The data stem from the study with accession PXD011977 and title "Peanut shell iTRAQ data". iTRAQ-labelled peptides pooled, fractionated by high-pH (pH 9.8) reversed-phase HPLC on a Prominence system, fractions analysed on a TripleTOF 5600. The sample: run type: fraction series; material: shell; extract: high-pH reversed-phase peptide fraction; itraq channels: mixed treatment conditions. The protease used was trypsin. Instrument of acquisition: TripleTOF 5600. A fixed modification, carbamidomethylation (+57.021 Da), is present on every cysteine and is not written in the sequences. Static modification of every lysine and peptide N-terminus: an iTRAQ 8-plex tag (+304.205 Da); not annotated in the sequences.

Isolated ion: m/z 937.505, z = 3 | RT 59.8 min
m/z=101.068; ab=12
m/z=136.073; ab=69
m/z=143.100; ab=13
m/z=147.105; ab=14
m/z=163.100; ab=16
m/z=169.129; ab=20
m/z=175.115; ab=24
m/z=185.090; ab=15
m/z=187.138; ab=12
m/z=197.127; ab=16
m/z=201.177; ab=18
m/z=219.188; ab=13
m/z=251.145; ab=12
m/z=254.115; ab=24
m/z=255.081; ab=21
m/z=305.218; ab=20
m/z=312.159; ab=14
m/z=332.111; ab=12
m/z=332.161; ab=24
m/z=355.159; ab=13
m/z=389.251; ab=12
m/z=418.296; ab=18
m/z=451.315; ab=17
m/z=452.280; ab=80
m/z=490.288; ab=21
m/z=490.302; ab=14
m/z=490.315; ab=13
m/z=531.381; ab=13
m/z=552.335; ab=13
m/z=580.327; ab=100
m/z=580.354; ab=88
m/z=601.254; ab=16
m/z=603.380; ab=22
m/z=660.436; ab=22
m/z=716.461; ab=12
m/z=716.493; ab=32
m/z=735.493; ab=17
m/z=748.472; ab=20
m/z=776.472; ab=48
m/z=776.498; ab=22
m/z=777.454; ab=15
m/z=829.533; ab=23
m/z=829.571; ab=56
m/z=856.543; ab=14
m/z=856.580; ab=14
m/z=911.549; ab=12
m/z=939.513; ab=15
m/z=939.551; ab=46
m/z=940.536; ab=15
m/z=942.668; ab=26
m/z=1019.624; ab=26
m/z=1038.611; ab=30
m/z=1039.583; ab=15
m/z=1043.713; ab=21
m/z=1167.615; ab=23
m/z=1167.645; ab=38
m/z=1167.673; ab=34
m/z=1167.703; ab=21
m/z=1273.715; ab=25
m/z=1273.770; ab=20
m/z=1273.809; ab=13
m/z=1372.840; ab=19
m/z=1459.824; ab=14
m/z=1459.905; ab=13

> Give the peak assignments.
b1: 452.280
b4: 776.472
b7: 1167.645
b6: 1038.611
y11: 1273.715
y5: 603.380
b5: 939.513
y13: 1459.824
y4: 490.302
a2: 552.335
y6: 716.461
internal DDT: 332.111
y3: 389.251

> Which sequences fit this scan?
FQPVYVEPSSVDDTILILTTLR
Est. probability: 99%
Alternatives: -

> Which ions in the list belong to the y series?
y3, y4, y5, y6, y11 and y13.

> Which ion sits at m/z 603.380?
The ion y5 accounts for m/z 603.380: the last 5 residues (LTTLR), charge 1+.